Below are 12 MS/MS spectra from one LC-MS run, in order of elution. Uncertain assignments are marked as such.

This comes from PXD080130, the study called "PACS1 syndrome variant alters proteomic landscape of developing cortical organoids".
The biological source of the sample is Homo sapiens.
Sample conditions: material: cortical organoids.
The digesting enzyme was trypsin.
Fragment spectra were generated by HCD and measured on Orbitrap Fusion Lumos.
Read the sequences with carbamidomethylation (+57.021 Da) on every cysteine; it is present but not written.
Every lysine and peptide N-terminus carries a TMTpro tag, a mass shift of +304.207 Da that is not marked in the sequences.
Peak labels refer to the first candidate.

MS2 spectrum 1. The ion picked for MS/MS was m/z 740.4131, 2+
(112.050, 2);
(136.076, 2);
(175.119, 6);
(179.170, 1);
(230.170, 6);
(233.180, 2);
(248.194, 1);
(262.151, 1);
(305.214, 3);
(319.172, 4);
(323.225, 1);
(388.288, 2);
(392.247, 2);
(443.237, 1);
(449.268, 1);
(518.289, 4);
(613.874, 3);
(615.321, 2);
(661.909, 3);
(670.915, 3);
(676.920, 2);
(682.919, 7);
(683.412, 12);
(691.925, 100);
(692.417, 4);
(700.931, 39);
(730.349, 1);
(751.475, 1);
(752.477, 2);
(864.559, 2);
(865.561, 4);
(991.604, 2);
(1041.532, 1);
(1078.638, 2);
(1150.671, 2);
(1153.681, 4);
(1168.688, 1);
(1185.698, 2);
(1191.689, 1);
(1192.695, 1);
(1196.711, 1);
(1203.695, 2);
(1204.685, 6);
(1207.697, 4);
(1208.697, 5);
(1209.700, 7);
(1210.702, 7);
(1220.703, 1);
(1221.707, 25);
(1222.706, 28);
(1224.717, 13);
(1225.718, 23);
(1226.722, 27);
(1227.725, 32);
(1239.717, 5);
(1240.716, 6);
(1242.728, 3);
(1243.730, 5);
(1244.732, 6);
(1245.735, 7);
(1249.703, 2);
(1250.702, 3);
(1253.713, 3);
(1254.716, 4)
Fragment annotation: y1 +R 175.119, y2 +S 262.151, y3 +G 319.172, y4 +K 751.475, y5 +I 864.559, b1 +S 392.247, b2 +G 449.268, b3-98 518.289, cleaved tag 305.214
Top candidate: SGS(+79.97)IKGSR
Assignment confidence: 0.90
Calculated mass: 1478.8103 Da; Bond coverage: 7 of 7; Residues whose order the peaks leave open: none

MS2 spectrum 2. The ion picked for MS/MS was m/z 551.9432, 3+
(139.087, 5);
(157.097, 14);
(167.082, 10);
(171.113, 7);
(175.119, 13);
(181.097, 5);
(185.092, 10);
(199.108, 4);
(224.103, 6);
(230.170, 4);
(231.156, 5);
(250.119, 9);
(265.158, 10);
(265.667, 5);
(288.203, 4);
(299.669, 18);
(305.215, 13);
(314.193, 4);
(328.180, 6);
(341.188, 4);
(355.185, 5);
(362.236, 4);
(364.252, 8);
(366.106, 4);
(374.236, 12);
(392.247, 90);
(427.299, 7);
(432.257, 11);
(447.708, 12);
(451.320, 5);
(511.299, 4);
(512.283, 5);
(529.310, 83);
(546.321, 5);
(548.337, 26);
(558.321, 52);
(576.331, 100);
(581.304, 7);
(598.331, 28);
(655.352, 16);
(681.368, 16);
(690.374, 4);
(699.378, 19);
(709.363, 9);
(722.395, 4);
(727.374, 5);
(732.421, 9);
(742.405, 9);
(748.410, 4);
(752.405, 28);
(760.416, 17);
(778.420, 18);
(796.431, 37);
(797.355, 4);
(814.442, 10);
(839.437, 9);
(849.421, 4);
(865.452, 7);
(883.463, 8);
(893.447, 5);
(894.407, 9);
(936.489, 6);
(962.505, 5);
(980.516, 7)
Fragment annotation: y1 +R 175.119, y2 +L 288.203, y4 +GS 432.257, y5 +P 529.310, y5^2+ 265.158, y7 +TS(+79.97) 797.355, y8 +P 894.407, y8^2+ 447.708, b1 +S 392.247, b3 +PS 576.331, b5 +PS 760.416, y5-18 511.299, y5-17 512.283, y6-98 598.331, y6-98^2+ 299.669, y7-98 699.378, y8-98 796.431, y9-98 883.463, y10-98 980.516, b3-18 558.321, b5-18 742.405, a1 364.252, a3 548.337, a5 732.421, internal-PS-28 157.097, internal-PS-18 167.082, internal-PT-28 171.113, internal-PT-18 181.097, internal-PS 185.092, internal-PT 199.108, internal-PTS(+79.97) 366.106, cleaved tag 305.215
Top candidate: SPSPSPTS(+79.97)PGSLR
Assignment confidence: 0.99
Calculated mass: 1652.8096 Da; Bond coverage: 8 of 12; Residues whose order the peaks leave open: P2-S3, P4-S5, T7-S8, G10-S11

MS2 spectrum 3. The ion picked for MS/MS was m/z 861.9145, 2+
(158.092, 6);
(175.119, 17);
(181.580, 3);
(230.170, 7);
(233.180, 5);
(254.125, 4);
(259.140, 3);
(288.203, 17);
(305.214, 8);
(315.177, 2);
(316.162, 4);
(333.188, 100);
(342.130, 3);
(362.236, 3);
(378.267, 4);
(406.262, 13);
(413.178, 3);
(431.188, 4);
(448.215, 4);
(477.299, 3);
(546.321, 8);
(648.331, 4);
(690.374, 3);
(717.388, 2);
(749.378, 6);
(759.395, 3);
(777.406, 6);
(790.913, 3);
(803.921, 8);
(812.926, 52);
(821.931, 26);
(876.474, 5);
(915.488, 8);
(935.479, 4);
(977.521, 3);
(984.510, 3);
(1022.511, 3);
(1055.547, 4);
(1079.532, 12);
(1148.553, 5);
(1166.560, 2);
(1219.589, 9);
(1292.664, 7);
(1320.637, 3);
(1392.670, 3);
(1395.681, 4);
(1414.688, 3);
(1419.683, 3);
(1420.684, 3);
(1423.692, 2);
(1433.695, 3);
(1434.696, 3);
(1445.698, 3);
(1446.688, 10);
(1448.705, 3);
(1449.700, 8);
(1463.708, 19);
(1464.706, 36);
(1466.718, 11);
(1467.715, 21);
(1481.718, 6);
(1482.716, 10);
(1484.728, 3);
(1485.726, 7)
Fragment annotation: y1 +R 175.119, y3 +GT 333.188, y4 +D 448.215, y6 +SL 648.331, y7 +T 749.378, y9 +SV 935.479, y10 +S 1022.511, y11 +G 1079.532, b1 +T 406.262, b2 +A 477.299, y1-17 158.092, y2-17 259.140, y3-18 315.177, y3-17 316.162, y4-17 431.188, y12-98 1148.553, y13-98 1219.589, b3-98 546.321, b5-98 690.374, b6-98 777.406, b7-98 876.474, b8-98 977.521, b11-98 1292.664, a1 378.267, parent-98^2+ 812.926, cleaved tag 305.214
Top candidate: TAS(+79.97)GSSVTSLDGTR
Assignment confidence: 0.99
Calculated mass: 1721.8158 Da; Bond coverage: 10 of 13; Residues whose order the peaks leave open: S6-V7, S9-L10, G12-T13

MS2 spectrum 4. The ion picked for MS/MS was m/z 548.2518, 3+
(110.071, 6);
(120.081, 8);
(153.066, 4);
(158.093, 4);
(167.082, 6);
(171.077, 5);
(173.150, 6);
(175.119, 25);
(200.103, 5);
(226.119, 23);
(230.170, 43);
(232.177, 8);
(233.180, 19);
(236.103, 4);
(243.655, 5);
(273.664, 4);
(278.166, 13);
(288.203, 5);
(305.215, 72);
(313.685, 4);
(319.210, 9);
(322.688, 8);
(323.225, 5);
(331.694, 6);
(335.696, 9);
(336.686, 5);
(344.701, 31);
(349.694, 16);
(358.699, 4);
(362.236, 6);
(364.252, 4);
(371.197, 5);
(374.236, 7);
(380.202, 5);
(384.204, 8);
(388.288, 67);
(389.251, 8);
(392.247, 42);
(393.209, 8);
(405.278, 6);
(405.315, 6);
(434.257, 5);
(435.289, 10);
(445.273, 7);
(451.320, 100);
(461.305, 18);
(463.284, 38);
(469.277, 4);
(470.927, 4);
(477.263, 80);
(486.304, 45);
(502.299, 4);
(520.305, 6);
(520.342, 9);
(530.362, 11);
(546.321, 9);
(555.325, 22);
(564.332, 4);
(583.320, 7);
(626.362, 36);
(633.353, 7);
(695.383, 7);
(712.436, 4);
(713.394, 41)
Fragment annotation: y1 +R 175.119, y2 +L 288.203, y3 +T 389.251, y4 +P 486.304, y4^2+ 243.655, b1 +S 392.247, b2 +A 463.284, b3 +T 564.332, y1-17 158.093, y4-17 469.277, y5-98 555.325, y5-98^2+ 278.166, y6-98 626.362, y6-98^2+ 313.685, y7-98 713.394, b2-18 445.273, b3-18 546.321, b4-98 633.353, a1 364.252, a2 435.289, cleaved tag 305.215
Top candidate: SATS(+79.97)TSAS(+79.97)PTLR
Assignment confidence: 0.70
Next best: SATST(+79.97)SAS(+79.97)PTLR (0.20); SAT(+79.97)STSAS(+79.97)PTLR (0.10)
Same sequence; the site is what is uncertain.

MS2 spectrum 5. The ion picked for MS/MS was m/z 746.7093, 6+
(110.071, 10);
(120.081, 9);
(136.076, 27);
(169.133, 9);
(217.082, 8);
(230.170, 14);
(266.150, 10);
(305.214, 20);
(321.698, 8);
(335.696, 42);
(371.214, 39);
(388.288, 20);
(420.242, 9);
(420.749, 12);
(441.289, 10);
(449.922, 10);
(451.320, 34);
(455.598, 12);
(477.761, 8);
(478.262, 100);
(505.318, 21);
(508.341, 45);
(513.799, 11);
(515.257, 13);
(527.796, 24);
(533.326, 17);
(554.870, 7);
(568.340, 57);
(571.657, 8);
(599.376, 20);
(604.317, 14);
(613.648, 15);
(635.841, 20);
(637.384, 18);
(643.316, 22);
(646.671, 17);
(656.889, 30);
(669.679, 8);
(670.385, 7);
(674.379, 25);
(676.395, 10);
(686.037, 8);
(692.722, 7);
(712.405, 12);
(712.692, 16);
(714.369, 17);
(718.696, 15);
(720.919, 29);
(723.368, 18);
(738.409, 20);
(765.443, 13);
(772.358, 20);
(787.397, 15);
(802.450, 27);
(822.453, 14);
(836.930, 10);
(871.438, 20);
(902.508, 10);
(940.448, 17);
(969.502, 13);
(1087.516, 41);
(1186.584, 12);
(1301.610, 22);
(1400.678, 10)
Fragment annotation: y1 +K 451.320, y2 +G 508.341, y3 +E 637.384, y4 +Q 765.443, y5^2+ +K 599.376, y6^2+ +D 656.889, y7^2+ +Q 720.919, y8^2+ +Y 802.450, y10^2+ +SL 902.508, b3^2+ +SGK 441.289, b4^2+ +Q 505.318, b8^2+ 723.368, b9^2+ +Q 787.397, b10^2+ +V 836.930, y7-17^2+ 712.405, b6-98^2+ 568.340, b8-98^2+ 674.379, b8-18^2+ 714.369, b9-98^2+ 738.409, b11-98^2+ 871.438, b13-98^2+ 969.502, internal-SE 217.082, internal-QDK 676.395, immonium Y 136.076, cleaved tag 305.214
Top candidate: SGKQGS(+79.97)PDQVS(+79.97)PVSEMTSTSLYQDKQEGK
Assignment confidence: 0.90
Calculated mass: 4474.2122 Da; Bond coverage: 14 of 28; Residues whose order the peaks leave open: S1-K3, G5-D8, S11-T19, S20-L21

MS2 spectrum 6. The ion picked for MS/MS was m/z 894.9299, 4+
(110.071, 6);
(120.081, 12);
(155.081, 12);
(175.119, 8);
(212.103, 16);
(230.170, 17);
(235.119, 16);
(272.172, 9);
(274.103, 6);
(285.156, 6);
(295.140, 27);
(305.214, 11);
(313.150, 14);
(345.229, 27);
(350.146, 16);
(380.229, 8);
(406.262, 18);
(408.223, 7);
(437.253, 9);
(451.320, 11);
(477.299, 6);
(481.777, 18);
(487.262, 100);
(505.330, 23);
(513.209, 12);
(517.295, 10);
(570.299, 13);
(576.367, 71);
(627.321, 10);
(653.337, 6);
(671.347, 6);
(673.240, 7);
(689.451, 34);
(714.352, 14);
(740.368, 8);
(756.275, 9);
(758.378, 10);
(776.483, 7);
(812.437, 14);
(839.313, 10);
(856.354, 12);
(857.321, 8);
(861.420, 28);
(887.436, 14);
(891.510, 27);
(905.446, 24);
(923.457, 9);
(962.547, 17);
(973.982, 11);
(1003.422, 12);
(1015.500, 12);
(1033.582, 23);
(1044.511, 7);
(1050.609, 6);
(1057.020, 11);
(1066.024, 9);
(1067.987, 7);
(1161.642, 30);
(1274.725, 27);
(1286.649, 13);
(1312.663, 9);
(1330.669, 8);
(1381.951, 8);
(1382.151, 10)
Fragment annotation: y1 +R 175.119, y5 487.262, y8 +STT(+79.97) 856.354, y9 +F 1003.422, b1 +T 406.262, b2 +V 505.330, b3 +A 576.367, b4 +I 689.451, b5 +S 776.483, b6 +D 891.510, b7 +A 962.547, b8 +A 1033.582, b9 +Q 1161.642, b10 +L 1274.725, b13^2+ +PHD 812.437, b15^2+ +YC 973.982, y6-98 570.299, y7-98 671.347, y8-98 758.378, y9-98 905.446, y14-98 1330.669, b16-18^2+ 1015.500, b17-18^2+ 1066.024, internal-PG 155.081, internal-PGG 212.103, internal-PH 235.119, internal-SDA 274.103, internal-TPGG 313.150, internal-PHD 350.146, internal-PHDY 513.209, internal-PHDYC 673.240, immonium H 110.071, immonium F 120.081, cleaved tag 305.214
Top candidate: TVAISDAAQLPHDYCTTPGGTLFSTT(+79.97)PGGTR
Assignment confidence: 0.98
Calculated mass: 3575.6928 Da; Bond coverage: 16 of 30; Residues whose order the peaks leave open: P11-D13, Y14-C15, T16-L22, S24-T26, P27-T30

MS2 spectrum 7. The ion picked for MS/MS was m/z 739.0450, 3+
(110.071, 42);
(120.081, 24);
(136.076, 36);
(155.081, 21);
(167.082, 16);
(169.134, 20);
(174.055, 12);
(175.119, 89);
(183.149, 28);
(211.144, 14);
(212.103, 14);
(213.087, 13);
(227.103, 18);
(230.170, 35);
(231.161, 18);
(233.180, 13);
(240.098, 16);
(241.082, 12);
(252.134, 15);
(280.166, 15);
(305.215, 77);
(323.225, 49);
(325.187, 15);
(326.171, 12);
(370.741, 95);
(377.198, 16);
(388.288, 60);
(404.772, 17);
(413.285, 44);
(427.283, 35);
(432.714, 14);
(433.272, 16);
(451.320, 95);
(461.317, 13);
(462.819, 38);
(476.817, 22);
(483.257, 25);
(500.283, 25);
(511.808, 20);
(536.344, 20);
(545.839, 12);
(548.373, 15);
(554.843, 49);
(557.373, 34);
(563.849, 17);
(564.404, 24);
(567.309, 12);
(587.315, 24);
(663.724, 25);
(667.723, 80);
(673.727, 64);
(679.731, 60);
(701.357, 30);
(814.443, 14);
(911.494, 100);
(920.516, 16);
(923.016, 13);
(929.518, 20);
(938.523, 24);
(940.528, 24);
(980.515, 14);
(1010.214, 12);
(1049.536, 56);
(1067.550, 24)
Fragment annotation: y1 +R 175.119, y4 +PLD 500.283, y5 +S 587.315, y6 +N 701.357, y7 +L 814.443, y8 +P 911.494, b1 +R 461.317, b1^2+ 231.161, y4-17 483.257, y9-98 980.515, y10-98 1067.550, b2-17 557.373, b4-98^2+ 370.741, b5-98^2+ 427.283, b6-98^2+ 476.817, internal-PLN 325.187, internal-PLD 326.171, cleaved tag 305.215
Top candidate: RIPS(+79.97)IVSS(+79.97)PLNSPLDR
Assignment confidence: 0.95
Calculated mass: 2214.1135 Da; Bond coverage: 7 of 15; Residues whose order the peaks leave open: I2-S8, P13-D15

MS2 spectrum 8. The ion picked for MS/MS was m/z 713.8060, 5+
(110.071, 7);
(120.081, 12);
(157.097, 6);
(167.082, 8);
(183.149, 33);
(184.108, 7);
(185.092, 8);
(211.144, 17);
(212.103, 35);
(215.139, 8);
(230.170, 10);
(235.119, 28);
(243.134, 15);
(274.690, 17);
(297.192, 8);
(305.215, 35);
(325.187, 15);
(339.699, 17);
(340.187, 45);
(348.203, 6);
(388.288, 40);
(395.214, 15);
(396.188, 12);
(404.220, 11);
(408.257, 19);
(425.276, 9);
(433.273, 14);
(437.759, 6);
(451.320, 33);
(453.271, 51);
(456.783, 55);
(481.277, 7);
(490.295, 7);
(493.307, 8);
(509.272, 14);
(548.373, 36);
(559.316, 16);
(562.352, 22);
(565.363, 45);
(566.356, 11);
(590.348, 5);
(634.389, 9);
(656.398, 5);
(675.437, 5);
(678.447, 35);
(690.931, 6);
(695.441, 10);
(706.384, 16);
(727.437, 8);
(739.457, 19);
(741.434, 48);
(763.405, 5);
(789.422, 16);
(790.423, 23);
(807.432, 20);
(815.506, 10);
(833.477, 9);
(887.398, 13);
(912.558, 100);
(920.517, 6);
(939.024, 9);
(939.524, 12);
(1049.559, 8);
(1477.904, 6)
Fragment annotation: y1 +K 451.320, y2 +N 565.363, y3 +I 678.447, y4 +H 815.506, y4^2+ 408.257, y5 +P 912.558, y5^2+ 456.783, y8^2+ +ELI 634.389, y9^2+ +I 690.931, y10 +P 1477.904, y10^2+ 739.457, y10^3+ 493.307, b1 +Q 433.273, b2 +G 490.295, b8^2+ 790.423, b3-98 559.316, b4-98 706.384, b5-98 807.432, b5-18 887.398, b6-98 920.517, b7-98 1049.559, b8-98^2+ 741.434, b10-98^2+ 833.477, b12-98^2+ 939.024, internal-PS-28 157.097, internal-PS-18 167.082, internal-IP-28 183.149, internal-PN-28 184.108, internal-PS 185.092, internal-IP 211.144, internal-PN 212.103, internal-TI 215.139, internal-PH 235.119, internal-IE 243.134, internal-PNI 325.187, internal-PIE 340.187, internal-IPH 348.203, internal-PSPN 396.188, internal-IPIE 453.271, internal-PSPNI 509.272, internal-EK 562.352, internal-PIELI 566.356, internal-IEK 675.437, immonium H 110.071, immonium F 120.081, cleaved tag 305.215, b12-98^2+ iso1 939.524
Top candidate: QGS(+79.97)FTIEKPSPNIPIELIPHINK
Assignment confidence: 0.99
Calculated mass: 3563.9938 Da; Bond coverage: 11 of 22; Residues whose order the peaks leave open: S3-K8, P9-I13, E16-I18

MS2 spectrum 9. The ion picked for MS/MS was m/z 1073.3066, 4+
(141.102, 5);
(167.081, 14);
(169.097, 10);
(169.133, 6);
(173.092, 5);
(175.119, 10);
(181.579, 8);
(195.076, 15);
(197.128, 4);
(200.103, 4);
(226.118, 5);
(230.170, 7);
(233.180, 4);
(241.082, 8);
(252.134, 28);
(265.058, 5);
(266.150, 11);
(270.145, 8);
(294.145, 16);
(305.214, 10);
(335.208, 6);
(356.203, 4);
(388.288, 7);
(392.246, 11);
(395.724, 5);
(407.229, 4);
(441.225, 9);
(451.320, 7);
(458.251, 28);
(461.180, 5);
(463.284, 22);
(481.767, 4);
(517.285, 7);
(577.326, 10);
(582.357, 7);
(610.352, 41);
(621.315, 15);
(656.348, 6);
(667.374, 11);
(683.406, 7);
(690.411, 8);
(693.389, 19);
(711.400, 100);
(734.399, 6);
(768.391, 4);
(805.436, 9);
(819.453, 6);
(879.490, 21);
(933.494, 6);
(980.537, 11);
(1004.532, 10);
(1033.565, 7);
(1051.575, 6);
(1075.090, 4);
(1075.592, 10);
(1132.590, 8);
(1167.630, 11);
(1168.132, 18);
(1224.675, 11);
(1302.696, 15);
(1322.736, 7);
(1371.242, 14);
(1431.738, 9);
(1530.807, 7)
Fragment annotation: y1 +R 175.119, y3 +PW 458.251, y4 +Y 621.315, y5 +L 734.399, y6 +A 805.436, y7 +Q 933.494, y8 +A 1004.532, y9 +Q 1132.590, y11 +GL 1302.696, y12 +E 1431.738, y13 +V 1530.807, y16^2+ +GEK 1075.090, y18^2+ +GQ 1167.630, b1 +S 392.246, b2 +A 463.284, b3 +F 610.352, b4 +T 711.400, b6 +PA 879.490, b7 +T 980.537, b8 +A 1051.575, y3-17 441.225, b4-18 693.389, b8-18 1033.565, a3 582.357, a4 683.406, internal-PA-28 141.102, internal-PA 169.097, internal-PV-28 169.133, internal-AT 173.092, internal-PV 197.128, internal-QA 200.103, internal-TPA-18 252.134, internal-S(+79.97)P 265.058, internal-TPA 270.145, cleaved tag 305.214, y16^2+ iso1 1075.592, y18^2+ iso1 1168.132
Top candidate: SAFTPATATGSS(+79.97)PSPVLGQGEKVEGLQAQALYPWR
Assignment confidence: 0.40
Next best: SAFTPATATGSSPS(+79.97)PVLGQGEKVEGLQAQALYPWR (0.40); SAFTPATATGS(+79.97)SPSPVLGQGEKVEGLQAQALYPWR (0.10)
Same sequence; the site is what is uncertain.

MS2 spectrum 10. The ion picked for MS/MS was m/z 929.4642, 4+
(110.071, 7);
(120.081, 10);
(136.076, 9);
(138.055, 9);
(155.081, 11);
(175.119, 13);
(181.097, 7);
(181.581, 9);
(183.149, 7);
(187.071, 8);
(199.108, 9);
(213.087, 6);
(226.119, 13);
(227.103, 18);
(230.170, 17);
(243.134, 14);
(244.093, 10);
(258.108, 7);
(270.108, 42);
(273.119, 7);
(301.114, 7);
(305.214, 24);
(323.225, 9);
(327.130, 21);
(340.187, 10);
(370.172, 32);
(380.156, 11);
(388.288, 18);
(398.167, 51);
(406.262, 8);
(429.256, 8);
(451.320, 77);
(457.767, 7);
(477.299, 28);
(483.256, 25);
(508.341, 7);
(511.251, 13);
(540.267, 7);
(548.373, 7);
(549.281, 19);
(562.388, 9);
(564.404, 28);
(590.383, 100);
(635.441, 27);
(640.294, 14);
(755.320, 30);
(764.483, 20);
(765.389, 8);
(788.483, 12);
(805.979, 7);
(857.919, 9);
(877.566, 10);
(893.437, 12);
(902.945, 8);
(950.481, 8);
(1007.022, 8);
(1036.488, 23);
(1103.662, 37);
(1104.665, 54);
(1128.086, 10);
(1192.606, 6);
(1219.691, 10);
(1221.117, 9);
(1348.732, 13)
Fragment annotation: y1 +R 175.119, y5 549.281, y10 1036.488, b1 +T 406.262, b2 +A 477.299, b3 +L 590.383, b5 +PT 788.483, y17-18^2+ 857.919, y18-18^2+ 893.437, y19-17^2+ 950.481, y20-17^2+ 1007.022, y22-17^2+ 1128.086, y23-17^2+ 1192.606, y24-17^2+ 1221.117, a3 562.388, internal-PGA 226.119, internal-AGE 258.108, immonium F 120.081, cleaved tag 305.214
Top candidate: TALPTS(+79.97)GSSAGELELLAGEVPARSPGAFDMSGVR
Assignment confidence: 0.35
Next best: TALPTSGSSAGELELLAGEVPARS(+79.97)PGAFDMSGVR (0.20)
Same sequence; the site is what is uncertain.

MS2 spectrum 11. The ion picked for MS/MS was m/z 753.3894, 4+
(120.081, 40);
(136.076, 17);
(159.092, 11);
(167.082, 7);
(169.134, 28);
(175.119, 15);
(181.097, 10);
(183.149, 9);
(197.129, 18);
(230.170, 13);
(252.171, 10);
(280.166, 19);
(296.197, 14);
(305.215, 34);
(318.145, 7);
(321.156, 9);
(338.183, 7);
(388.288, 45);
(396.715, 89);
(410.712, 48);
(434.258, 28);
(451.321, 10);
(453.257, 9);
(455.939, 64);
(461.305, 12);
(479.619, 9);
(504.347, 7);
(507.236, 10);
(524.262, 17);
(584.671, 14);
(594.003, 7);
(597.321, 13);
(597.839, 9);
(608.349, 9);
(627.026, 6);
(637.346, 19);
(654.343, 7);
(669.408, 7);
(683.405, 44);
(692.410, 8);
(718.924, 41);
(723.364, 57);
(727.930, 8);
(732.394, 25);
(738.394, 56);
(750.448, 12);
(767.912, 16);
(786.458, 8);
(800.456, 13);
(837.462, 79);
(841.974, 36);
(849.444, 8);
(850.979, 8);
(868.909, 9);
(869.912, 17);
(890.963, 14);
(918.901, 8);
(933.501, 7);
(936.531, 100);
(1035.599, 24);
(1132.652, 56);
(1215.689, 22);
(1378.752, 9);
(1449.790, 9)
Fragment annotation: y1 +R 175.119, y2 +Y 338.183, y3 +W 524.262, y4 +L 637.346, y5 +T 738.394, y6 +V 837.462, y7 +V 936.531, y8 +V 1035.599, y9 +P 1132.652, b1 +E 434.258, b2 +Y 597.321, b3 +G 654.343, b7^2+ 732.394, b8^2+ +A 767.912, b9^2+ +Y 849.444, y2-17 321.156, y3-17 507.236, y10-98 1215.689, y10-98^2+ 608.349, y11-98 1378.752, y12-98 1449.790, b4-98 723.364, b6-98 933.501, b7-98^2+ 683.405, b8-98^2+ 718.924, b9-98^2+ 800.456, b10-98^2+ 890.963, internal-PV-28 169.134, internal-PV 197.129, internal-PVV 296.197, internal-KA 504.347, immonium Y 136.076, immonium W 159.092, cleaved tag 305.215
Top candidate: EYGS(+79.97)PLKAYT(+79.97)PVVVTLWYR
Assignment confidence: 0.99
Calculated mass: 3009.5303 Da; Bond coverage: 15 of 18; Residues whose order the peaks leave open: S4-K7

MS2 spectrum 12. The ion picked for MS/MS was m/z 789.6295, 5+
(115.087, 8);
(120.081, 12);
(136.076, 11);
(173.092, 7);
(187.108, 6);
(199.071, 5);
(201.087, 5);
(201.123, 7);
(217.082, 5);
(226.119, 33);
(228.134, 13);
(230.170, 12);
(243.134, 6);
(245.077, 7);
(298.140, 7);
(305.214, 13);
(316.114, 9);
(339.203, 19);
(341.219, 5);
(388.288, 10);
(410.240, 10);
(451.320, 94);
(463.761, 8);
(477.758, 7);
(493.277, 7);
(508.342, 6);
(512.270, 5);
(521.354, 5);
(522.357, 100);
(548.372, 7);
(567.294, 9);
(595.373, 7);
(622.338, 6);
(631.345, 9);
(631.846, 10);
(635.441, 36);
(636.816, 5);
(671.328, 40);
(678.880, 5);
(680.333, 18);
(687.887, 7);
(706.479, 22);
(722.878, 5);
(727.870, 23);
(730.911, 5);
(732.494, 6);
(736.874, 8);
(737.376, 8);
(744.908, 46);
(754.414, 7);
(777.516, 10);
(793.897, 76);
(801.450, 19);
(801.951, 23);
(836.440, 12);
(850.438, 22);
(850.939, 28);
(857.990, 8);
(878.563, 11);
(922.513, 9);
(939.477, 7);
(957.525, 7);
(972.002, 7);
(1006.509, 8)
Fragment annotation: y1 +K 451.320, y2 +A 522.357, y3 +L 635.441, y4 +A 706.479, y5 +A 777.516, y6 +T 878.563, b5^2+ 477.758, b9^2+ 636.816, b10^2+ +S 680.333, b11^2+ +I 736.874, b12^2+ +N 793.897, b13^2+ +L 850.438, b6-18^2+ 512.270, b10-98^2+ 631.345, b10-18^2+ 671.328, b11-98^2+ 687.887, b11-18^2+ 727.870, b12-98^2+ 744.908, b13-98^2+ 801.450, b14-98^2+ 857.990, b15-98^2+ 922.513, b16-17^2+ 1006.509, internal-AT 173.092, internal-VS 187.108, internal-ES-18 199.071, internal-AE 201.087, internal-SI 201.123, internal-ES 217.082, internal-PQ 226.119, internal-IN 228.134, internal-LE 243.134, internal-ED 245.077, internal-AED 316.114, internal-PQL 339.203, internal-INL 341.219, internal-PQLA 410.240, cleaved tag 305.214, b10-98^2+ iso1 631.846, b11^2+ iso1 737.376, b13-98^2+ iso1 801.951, b13^2+ iso1 850.939
Top candidate: RLS(+79.97)NVSSSGSINLLESPQLATLAEDVTAALAK
Assignment confidence: 0.25
Next best: RLSNVSS(+79.97)SGSINLLESPQLATLAEDVTAALAK (0.25); RLSNVSSS(+79.97)GSINLLESPQLATLAEDVTAALAK (0.20); RLSNVS(+79.97)SSGSINLLESPQLATLAEDVTAALAK (0.20)
Same sequence; the site is what is uncertain.